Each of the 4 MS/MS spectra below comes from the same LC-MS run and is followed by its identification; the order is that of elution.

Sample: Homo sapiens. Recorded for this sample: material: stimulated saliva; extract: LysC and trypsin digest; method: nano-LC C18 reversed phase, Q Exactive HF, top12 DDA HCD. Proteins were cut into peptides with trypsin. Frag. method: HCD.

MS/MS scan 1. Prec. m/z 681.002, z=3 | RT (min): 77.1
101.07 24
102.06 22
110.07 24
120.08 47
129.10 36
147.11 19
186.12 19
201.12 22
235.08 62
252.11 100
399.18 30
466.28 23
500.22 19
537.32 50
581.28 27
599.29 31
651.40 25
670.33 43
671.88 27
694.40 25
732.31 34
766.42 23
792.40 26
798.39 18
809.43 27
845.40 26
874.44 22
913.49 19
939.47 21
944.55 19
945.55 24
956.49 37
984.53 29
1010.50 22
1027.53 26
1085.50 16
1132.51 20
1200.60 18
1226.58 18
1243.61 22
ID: NHFTVAQSEAFDR[+0.9840]AYRK (confident)
Calculated mass: 2039.9813 Da | Bonds covered: 13 of 16
What each peak is: {"101.07": "immonium Q", "102.06": "immonium E", "110.07": "immonium H", "120.08": "immonium F", "129.10": "y1-H2O", "147.11": "y1", "201.12": "TV internal", "235.08": "b2-NH3", "252.11": "b2", "399.18": "b3", "466.28": "y3", "500.22": "b4", "537.32": "y4", "581.28": "b5-H2O", "599.29": "b5", "670.33": "b6", "694.40": "y5", "792.40": "y6-NH3", "798.39": "b7", "809.43": "y6", "939.47": "y7-NH3", "956.49": "y7", "1010.50": "y8-NH3", "1027.53": "y8", "1085.50": "b10", "1226.58": "y10-NH3", "1243.61": "y10"}

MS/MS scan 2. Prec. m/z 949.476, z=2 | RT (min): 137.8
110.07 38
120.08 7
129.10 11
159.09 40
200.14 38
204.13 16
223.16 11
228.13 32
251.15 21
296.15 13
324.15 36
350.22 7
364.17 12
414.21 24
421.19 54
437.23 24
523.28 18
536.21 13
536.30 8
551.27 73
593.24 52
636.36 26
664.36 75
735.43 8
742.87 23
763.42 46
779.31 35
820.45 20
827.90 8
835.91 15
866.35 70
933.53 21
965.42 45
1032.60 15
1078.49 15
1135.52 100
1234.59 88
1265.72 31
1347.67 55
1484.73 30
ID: NIWHLVGIVSWGDGC[+57.0215]GK (confident)
Calculated mass: 1896.9305 Da | Bonds covered: 14 of 16
What each peak is: {"110.07": "immonium H", "129.10": "y1-H2O", "159.09": "immonium W", "200.14": "a2", "204.13": "y2", "223.16": "HL-CO internal", "228.13": "b2", "251.15": "HL internal", "296.15": "WH-CO internal", "324.15": "WH internal", "350.22": "HLV internal", "364.17": "y3", "414.21": "b3", "421.19": "y4", "437.23": "IWH internal", "523.28": "a4", "536.21": "y5", "536.30": "WHLV internal", "551.27": "b4", "593.24": "y6", "636.36": "a5", "664.36": "b5", "735.43": "a6", "742.87": "y14 2+", "763.42": "b6", "779.31": "y7", "820.45": "b7", "835.91": "y15 2+", "866.35": "y8", "933.53": "b8", "965.42": "y9", "1032.60": "b9", "1078.49": "y10", "1135.52": "y11", "1234.59": "y12", "1347.67": "y13", "1484.73": "y14"}

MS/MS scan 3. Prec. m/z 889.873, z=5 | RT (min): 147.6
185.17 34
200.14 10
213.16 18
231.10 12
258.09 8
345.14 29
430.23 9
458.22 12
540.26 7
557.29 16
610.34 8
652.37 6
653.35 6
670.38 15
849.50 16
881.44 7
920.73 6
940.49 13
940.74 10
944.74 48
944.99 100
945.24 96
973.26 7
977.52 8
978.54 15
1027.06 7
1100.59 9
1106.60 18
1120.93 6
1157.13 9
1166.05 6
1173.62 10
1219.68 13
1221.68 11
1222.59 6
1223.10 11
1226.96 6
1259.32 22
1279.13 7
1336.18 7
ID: IVTENIPC[+57.0215]GTTGTTC[+57.0215]SKAIKLFVESYELILQEGTFKAVAR (fairly confident)
Calculated mass: 4444.3022 Da | Bonds covered: 14 of 39
What each peak is: {"185.17": "a2", "213.16": "b2", "345.14": "TEN internal", "458.22": "TENI internal", "540.26": "b5-NH3", "557.29": "b5", "610.34": "y11 2+", "652.37": "b6-H2O", "653.35": "b6-NH3", "670.38": "b6", "849.50": "y8", "977.52": "y17 2+", "978.54": "y9", "1027.06": "y18 2+", "1100.59": "y19 2+", "1106.60": "y10", "1120.93": "y30 3+", "1157.13": "y20 2+", "1173.62": "y32 3+", "1219.68": "y11", "1226.96": "y33 3+", "1259.32": "y34 3+"}

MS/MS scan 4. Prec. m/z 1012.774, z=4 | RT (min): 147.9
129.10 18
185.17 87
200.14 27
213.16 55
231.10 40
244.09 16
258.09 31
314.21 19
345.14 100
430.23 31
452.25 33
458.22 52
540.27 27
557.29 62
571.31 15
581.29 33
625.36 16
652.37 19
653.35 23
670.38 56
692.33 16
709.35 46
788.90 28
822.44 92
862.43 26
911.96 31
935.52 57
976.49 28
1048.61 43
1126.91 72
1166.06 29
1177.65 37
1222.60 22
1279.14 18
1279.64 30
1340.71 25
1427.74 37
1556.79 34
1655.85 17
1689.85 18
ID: IVTENIPC[+57.0215]GTTGTTC[+57.0215]SKAIKLFVESYELILQEGTFK (fairly confident)
Calculated mass: 4047.0585 Da | Bonds covered: 15 of 35
What each peak is: {"129.10": "y1-H2O", "185.17": "a2", "200.14": "KA internal", "213.16": "b2", "231.10": "TE internal", "244.09": "EN internal", "258.09": "PC[+57.0215] internal", "314.21": "b3", "345.14": "TEN internal", "452.25": "y4", "458.22": "TENI internal", "540.27": "b5-NH3", "557.29": "b5", "581.29": "y5", "652.37": "b6-H2O", "653.35": "b6-NH3", "670.38": "b6", "692.33": "y6-NH3", "709.35": "y6", "822.44": "y7", "935.52": "y8", "1048.61": "y9", "1126.91": "y30 3+", "1177.65": "y10", "1340.71": "y11", "1427.74": "y12", "1556.79": "y13", "1655.85": "y14", "1689.85": "y30 2+"}